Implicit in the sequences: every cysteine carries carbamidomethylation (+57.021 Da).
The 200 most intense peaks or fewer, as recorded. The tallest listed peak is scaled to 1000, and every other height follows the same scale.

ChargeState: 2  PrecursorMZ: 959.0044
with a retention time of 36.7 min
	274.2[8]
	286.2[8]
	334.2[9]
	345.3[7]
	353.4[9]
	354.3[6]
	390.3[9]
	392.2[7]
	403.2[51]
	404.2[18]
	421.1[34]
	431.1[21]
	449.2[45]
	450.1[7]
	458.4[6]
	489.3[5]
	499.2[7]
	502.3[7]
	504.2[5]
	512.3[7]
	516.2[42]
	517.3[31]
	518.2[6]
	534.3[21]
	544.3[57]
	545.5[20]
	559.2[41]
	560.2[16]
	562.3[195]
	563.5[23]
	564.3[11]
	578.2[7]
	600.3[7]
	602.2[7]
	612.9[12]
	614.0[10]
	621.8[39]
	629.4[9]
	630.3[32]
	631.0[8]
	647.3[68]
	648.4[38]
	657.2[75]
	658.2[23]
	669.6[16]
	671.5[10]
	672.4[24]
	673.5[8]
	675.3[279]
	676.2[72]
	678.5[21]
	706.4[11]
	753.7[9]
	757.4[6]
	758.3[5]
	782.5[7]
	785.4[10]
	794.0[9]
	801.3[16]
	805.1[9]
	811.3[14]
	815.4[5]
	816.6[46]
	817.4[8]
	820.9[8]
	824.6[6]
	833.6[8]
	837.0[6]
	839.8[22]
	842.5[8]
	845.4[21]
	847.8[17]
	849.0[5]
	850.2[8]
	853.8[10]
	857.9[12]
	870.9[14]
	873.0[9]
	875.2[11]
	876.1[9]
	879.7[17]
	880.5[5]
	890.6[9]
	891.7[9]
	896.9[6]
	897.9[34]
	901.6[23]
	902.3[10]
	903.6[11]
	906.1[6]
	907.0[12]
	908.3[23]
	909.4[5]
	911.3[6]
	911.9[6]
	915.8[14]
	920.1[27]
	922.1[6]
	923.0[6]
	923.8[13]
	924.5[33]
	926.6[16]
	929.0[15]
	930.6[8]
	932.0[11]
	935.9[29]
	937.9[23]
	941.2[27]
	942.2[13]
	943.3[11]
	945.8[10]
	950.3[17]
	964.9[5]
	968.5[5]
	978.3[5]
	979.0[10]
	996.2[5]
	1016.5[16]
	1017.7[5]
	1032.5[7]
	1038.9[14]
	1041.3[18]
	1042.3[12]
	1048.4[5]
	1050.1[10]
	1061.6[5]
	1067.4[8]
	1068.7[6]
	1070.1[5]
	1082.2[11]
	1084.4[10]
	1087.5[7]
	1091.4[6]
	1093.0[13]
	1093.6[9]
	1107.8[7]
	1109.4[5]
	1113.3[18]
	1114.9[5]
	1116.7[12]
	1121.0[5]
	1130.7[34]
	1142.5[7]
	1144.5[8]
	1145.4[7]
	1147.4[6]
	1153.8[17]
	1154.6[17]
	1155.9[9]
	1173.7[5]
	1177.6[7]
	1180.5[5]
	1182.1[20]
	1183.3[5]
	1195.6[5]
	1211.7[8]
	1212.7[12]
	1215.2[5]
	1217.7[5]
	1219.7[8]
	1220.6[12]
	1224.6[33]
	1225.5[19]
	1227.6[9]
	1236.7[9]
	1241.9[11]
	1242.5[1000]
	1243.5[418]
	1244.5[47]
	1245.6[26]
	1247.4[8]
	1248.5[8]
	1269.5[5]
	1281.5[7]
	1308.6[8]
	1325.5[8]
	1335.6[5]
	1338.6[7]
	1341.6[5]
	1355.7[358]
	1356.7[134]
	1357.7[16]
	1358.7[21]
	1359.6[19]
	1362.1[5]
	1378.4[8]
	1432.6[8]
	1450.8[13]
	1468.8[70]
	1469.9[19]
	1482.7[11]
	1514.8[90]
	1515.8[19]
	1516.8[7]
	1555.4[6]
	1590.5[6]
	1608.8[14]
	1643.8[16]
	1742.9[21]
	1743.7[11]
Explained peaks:
403.2,y3
559.2,y5
672.4,y6
1242.5,y11
621.8,y11^2
1355.7,y12
678.5,y12^2
1468.8,y13
816.6,y14^2
449.2,b4
562.3,b5
675.3,b6
1358.7,b12
1514.8,b14
1742.9,b16
1224.6,y11-18
431.1,b4-18
544.3,b5-18
657.2,b6-18
421.1,a4
534.3,a5
647.3,a6
404.2,y3 iso1
450.1,b4 iso1
545.5,b5-18 iso1
560.2,y5 iso1
563.5,b5 iso1
673.5,y6 iso1
676.2,b6 iso1
1225.5,y11-18 iso1
1243.5,y11 iso1
1356.7,y12 iso1
1359.6,b12 iso1
1469.9,y13 iso1
1515.8,b14 iso1
Match: N(+0.98)GIYILPENTELGVEVR, probability 95%
Mods: deamidation on N1 | Precursor mass error: +2.7 ppm | Share of listed intensity explained: 65% | Bonds covered: 8 of 16 | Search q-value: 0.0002 | Protein: Phenylalanine--tRNA ligase beta subunit (pheT, A0AAC9W4F7) | Taxon: Eubacterium limosum | Measured neutral mass: 1915.994 Da

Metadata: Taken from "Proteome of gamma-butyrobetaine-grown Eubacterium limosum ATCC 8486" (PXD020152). In terms of species, the sample is from Eubacterium limosum. Sample details: strain: ATCC 8486; genome: CP019962.1; material: cells; treatment: gamma-butyrobetaine as growth substrate; dose: 50 mM; medium: defined anaerobic low salt medium. The proteins were cleaved with trypsin. MS/MS acquired on Orbitrap Fusion. Fragments were measured at unit resolution, so match them within 0.5 m/z.